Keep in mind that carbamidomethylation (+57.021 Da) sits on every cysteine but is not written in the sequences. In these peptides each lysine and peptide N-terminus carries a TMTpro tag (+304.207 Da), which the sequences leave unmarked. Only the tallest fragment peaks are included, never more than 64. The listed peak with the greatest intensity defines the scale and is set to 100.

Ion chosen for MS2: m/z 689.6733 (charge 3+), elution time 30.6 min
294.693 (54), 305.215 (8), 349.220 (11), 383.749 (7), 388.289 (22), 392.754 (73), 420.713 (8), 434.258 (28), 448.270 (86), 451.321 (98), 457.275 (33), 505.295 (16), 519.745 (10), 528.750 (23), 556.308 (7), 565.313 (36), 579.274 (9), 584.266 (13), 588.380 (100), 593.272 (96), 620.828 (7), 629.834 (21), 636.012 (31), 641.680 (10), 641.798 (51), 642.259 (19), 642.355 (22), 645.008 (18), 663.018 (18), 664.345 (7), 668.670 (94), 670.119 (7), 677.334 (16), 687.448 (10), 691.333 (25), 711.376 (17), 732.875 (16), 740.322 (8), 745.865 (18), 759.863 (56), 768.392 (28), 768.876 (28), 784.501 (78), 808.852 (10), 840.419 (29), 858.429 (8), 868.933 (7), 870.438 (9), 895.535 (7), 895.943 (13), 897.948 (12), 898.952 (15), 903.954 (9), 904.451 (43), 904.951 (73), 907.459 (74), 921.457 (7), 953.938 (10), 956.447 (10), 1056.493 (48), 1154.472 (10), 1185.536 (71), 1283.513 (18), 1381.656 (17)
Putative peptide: EAHS(+79.97)ESEEPVHK
Confidence: moderate, 80%
Competing matches: EAHSES(+79.97)EEPVHK, very low, 20%
Marked peaks (first sequence): 294.693 = y2++; 305.215 = intact tag; 392.754 = y4++; 420.713 = b5-H3PO4++; 434.258 = b1; 448.270 = y5-H2O++; 451.321 = y1; 457.275 = y5++; 505.295 = b2; 528.750 = b7-H3PO4++; 556.308 = y7-H2O++; 565.313 = y7++; 588.380 = y2; 593.272 = b8-H3PO4++; 620.828 = y8-H2O++; 629.834 = y8++; 641.798 = b9-H3PO4++; 642.259 = b8++; 642.355 = b3; 664.345 = y9-H3PO4++; 687.448 = y3; 691.333 = b10-H3PO4++; 711.376 = b4-H3PO4; 732.875 = y10-H3PO4++; 740.322 = b10++; 759.863 = b11-H3PO4++; 768.392 = y11-H3PO4++; 784.501 = y4; 808.852 = b11++; 840.419 = b5-H3PO4; 895.535 = y5-H2O; 1056.493 = b7-H3PO4; 1154.472 = b7; 1185.536 = b8-H3PO4; 1283.513 = b8; 1381.656 = b10-H3PO4

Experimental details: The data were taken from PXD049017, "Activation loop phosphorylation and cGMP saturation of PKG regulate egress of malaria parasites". The biological material was derived from Plasmodium falciparum 3D7. Conditions of this sample: strain: 3D7; material: schizonts; treatment: compound 2 for 2 h then washout for 15 min; extract: phosphopeptides (SMOAC TiO2 and Fe-NTA), high pH reversed-phase fraction; tmt mix: PKG-GFP control, pkg T695A and pkg T695E lines (rapamycin treated), 3 biological x 2 technical replicates; fraction: 4. Cleaved with trypsin. Data were collected with CID fragmentation on Orbitrap Eclipse.